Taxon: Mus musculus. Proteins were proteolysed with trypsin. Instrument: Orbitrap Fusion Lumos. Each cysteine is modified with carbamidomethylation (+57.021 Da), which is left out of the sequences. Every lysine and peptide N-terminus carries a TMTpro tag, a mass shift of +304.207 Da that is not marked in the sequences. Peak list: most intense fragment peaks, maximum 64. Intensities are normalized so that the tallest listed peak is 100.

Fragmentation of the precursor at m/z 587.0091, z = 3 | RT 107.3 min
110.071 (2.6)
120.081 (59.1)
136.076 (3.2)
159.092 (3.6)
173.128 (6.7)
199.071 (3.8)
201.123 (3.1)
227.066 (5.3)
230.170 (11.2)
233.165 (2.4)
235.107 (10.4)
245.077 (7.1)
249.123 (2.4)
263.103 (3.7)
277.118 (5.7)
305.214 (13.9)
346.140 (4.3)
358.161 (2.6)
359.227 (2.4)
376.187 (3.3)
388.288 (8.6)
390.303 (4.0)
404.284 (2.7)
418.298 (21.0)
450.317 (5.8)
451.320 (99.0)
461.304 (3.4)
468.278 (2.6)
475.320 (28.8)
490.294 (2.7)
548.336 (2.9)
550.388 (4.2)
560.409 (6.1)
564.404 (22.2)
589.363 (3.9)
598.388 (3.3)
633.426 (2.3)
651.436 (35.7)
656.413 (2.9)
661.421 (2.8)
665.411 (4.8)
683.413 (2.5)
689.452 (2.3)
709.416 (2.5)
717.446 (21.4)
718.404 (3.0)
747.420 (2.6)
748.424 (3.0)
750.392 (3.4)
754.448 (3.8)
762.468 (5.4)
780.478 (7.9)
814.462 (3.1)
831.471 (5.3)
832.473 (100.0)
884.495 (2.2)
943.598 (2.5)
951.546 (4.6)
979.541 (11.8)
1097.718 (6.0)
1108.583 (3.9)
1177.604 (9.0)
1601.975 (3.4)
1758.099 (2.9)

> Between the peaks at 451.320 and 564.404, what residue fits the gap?
The two peaks differ by 113.084; this matches leucine or isoleucine (L/I), residue mass 113.084.

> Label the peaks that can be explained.
ion	m/z
y1	451.320
y2	564.404
y3	651.436
y4	780.478
b1	418.298
b2	475.320
b4	717.446
b5	832.473
b6	979.541
b7	1108.583
y3-H2O	633.426
y4-H2O	762.468
b5-H2O	814.462
b8-H2O	1177.604
a1	390.303
a3	560.409
a4	689.452
a6	951.546
internal SL-CO	173.128
internal SL	201.123
internal ED-H2O	227.066
internal DF-CO	235.107
internal ED	245.077
internal FE-CO	249.123
internal DF	263.103
internal FE	277.118
internal LED	358.161
imm F	120.081
whole tag	305.214

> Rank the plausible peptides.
{"LGLEDFESLK": "99%"}

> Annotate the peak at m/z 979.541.
The annotation at m/z 979.541 is b6, which stands for the first 6 residues (LGLEDF), charge 1+.

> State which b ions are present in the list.
b1, b2, b4, b5, b6 and b7.

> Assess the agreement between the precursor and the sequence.
Error -0.3 ppm vs. calculated m/z 587.0093.

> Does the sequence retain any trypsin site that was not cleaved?
The peptide contains none.